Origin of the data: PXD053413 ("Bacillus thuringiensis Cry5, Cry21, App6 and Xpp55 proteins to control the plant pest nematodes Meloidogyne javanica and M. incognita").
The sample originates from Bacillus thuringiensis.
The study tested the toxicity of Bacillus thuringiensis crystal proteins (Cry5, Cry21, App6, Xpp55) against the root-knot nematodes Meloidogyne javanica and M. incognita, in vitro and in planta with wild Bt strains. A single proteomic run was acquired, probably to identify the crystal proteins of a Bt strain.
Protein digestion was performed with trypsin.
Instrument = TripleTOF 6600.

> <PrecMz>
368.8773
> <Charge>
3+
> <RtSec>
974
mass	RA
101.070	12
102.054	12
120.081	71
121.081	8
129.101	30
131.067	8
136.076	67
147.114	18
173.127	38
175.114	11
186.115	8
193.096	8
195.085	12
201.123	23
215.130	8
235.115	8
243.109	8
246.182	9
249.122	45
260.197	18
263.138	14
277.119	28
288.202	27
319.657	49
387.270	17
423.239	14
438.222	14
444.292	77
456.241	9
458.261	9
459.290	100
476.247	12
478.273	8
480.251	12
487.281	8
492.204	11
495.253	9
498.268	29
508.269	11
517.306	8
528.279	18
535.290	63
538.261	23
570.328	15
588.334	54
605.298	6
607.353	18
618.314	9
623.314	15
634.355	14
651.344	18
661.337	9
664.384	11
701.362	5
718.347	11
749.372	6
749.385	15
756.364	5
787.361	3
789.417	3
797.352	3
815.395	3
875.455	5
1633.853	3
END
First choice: KGPGTGYGVIR [confident, 99%]
Modified residues: none
Matched intensity: 24%
Peak assignments: y2 288.202, y3 387.270, y4 444.292, y5 607.353, y6 664.384, b6 498.268, b7 661.337, b8 718.347, b5-H2O 423.239, b6-H2O 480.251, imm. Y 136.076